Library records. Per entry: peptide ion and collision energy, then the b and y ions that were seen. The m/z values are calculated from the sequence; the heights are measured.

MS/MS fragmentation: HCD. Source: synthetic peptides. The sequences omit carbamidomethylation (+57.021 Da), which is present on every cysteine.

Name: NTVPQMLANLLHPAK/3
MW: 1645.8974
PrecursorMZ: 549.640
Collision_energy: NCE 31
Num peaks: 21
147.113 80 y1
216.098 470 b2
218.150 40 y2
315.166 160 b3
315.203 639 y3
396.740 10 y7^2
452.262 210 y4
488.801 10 y9^2
540.278 10 b5
554.321 20 y10^2
565.346 150 y5
618.350 50 y11^2
666.876 999 y12^2
671.318 20 b6
678.430 70 y6
716.411 180 y13^2
792.473 190 y7
863.510 380 y8
976.594 200 y9
1107.634 310 y10
1235.693 40 y11

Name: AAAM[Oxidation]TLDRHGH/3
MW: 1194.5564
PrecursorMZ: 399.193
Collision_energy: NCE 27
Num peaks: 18
143.081 500 b2
156.077 290 y1
213.098 170 y2
214.119 50 b3
253.633 30 y4^2
311.146 20 y5^2
350.157 40 y3
367.688 60 y6^2
418.212 320 y7^2
423.711 10 b8^2
491.730 450 y8^2
492.240 170 b9^2
506.258 100 y4
527.248 999 y9^2
562.767 430 y10^2
621.285 110 y5
734.369 80 y6
835.417 160 y7

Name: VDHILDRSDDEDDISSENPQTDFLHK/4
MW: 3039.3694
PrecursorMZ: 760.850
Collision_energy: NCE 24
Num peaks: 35
147.113 98 y1
284.172 87 y2
352.162 152 b3
397.256 22 y3
465.246 109 b4
493.259 999 y8^2
526.262 33 b9^2
544.324 76 y4
550.280 130 y9^2
578.330 22 b5
583.775 33 b10^2
614.801 33 y10^2
648.297 54 b11^2
658.318 43 y11^2
659.351 98 y5
701.833 54 y12^2
705.810 65 b12^2
718.314 65 b19^3
731.314 22 y19^3
758.376 33 y13^2
760.399 326 y6
763.324 869 b13^2
783.347 54 y20^3
819.866 369 b14^2
859.384 98 y22^3
863.382 315 b15^2
897.079 43 y23^3
965.429 33 b25^3
971.419 239 b17^2
985.510 586 y8
1028.441 315 b18^2
1051.517 33 b9
1099.553 98 y9
1166.544 22 b10
1525.640 33 b13

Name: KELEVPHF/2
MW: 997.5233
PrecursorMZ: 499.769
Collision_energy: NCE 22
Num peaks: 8
400.198 50 y3
417.229 90 b7^2
499.266 30 y4
500.271 999 b4
599.340 30 b5
696.393 10 b6
741.393 40 y6
870.436 60 y7

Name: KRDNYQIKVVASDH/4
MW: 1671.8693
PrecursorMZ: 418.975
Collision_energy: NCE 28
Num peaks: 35
156.077 659 y1
200.619 60 b3^2
215.090 30 y4^2
257.640 20 b4^2
264.624 100 y5^2
271.104 180 y2
314.158 30 y6^2
339.172 110 b5^2
358.136 400 y3
378.206 60 y7^2
382.552 210 b9^3
387.208 10 y10^3
400.230 70 b3
403.201 150 b6^2
415.575 80 b10^3
429.173 999 y4
434.748 100 y8^2
439.254 10 b11^3
459.743 150 b7^2
468.265 30 b12^3
498.777 60 y9^2
506.607 20 b13^3
514.273 30 b4
515.599 40 y13^3
523.791 200 b8^2
528.241 480 y5
573.325 160 b9^2
580.309 30 y10^2
622.859 20 b10^2
627.310 160 y6
637.330 20 y11^2
677.337 30 b5
755.405 30 y7
805.395 80 b6
918.479 90 b7

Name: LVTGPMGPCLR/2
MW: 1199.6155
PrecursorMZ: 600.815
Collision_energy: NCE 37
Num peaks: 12
175.119 470 y1
213.160 280 b2
288.203 110 y2
415.704 260 y7^2
444.215 40 y8^2
545.286 320 y4
602.308 779 y5
733.348 360 y6
830.401 440 y7
887.423 480 y8
988.470 999 y9
1087.539 50 y10

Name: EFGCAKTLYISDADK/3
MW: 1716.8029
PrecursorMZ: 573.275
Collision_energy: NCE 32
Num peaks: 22
147.113 140 y1
262.140 190 y2
268.122 10 y5^2
277.118 40 b2
324.664 40 y6^2
333.177 260 y3
406.195 20 y7^2
448.204 160 y4
535.236 999 y5
577.309 50 y10^2
612.827 40 y11^2
648.320 549 y6
692.842 60 y12^2
721.353 270 y13^2
794.887 50 y14^2
811.383 360 y7
907.434 40 b8
924.467 70 y8
1025.515 110 y9
1070.498 20 b9
1153.610 20 y10
1224.647 10 y11

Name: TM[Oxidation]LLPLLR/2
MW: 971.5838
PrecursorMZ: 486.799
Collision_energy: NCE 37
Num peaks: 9
175.119 280 y1
249.090 679 b2
249.674 40 y4^2
288.203 40 y2
362.174 250 b3
401.287 30 y3
498.340 999 y4
611.424 360 y5
724.508 629 y6

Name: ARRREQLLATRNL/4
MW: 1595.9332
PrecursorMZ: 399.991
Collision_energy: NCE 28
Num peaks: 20
132.102 20 y1
223.802 80 b5^3
266.488 539 b6^3
270.677 140 b4^2
304.182 390 b7^3
335.199 100 b5^2
341.877 450 b8^3
365.556 200 b9^3
399.228 260 b6^2
402.246 120 y3
451.272 110 b11^3
455.770 290 b7^2
489.287 180 b12^3
503.294 559 y4
512.312 170 b8^2
547.831 100 b9^2
574.331 999 y5
598.355 50 b10^2
687.415 260 y6
800.499 70 y7

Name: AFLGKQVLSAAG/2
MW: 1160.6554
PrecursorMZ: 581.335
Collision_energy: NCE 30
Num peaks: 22
147.076 979 y2
218.114 240 y3
219.113 999 b2
305.146 180 y4
323.190 30 b6^2
332.197 240 b3
372.724 170 b7^2
389.218 50 b4
418.230 70 y5
429.266 220 b8^2
472.282 70 y10^2
472.782 569 b9^2
508.300 130 b10^2
517.313 100 b5
645.372 260 b6
744.440 719 b7
773.452 90 y8
830.473 320 y9
857.524 440 b8
943.557 260 y10
944.556 549 b9
1015.594 420 b10

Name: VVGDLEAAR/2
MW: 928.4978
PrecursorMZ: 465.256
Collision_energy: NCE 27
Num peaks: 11
175.119 10 y1
199.144 200 b2
256.166 10 b3
317.193 30 y3
371.193 10 b4
415.722 40 y8^2
446.236 50 y4
559.320 110 y5
674.347 50 y6
731.368 999 y7
830.437 130 y8

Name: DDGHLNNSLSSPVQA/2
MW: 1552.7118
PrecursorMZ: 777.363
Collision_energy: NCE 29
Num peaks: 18
218.114 999 y2
317.182 91 y3
414.235 989 y4
425.142 212 b4
427.175 50 b8^2
483.717 61 b9^2
501.267 242 y5
538.226 293 b5
588.299 71 y6
619.276 101 b12^2
652.269 161 b6
668.810 101 b13^2
766.311 252 b7
853.344 282 b8
966.428 444 b9
1053.460 293 b10
1140.492 525 b11
1336.613 353 b13

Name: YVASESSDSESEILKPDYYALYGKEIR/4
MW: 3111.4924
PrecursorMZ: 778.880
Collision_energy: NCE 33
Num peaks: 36
175.119 310 y1
263.139 979 b2
288.203 430 y2
301.685 50 y5^2
334.176 190 b3
383.216 110 y6^2
417.246 110 y3
439.758 70 y7^2
475.277 70 y8^2
545.341 80 y4
556.809 50 y9^2
602.362 559 y5
638.340 60 y10^2
744.380 380 y12^2
758.727 30 y19^3
765.425 689 y6
808.428 260 y13^2
855.090 40 y22^3
864.970 80 y14^2
878.509 360 y7
921.512 120 y15^2
949.547 360 y8
986.033 60 y16^2
1029.549 130 y17^2
1094.070 50 y18^2
1112.610 170 y9
1137.586 100 y19^2
1195.100 40 y20^2
1238.616 120 y21^2
1275.673 180 y10
1282.132 70 y22^2
1346.653 30 y23^2
1390.700 80 y11
1487.753 999 y12
1615.848 150 y13
1728.932 80 y14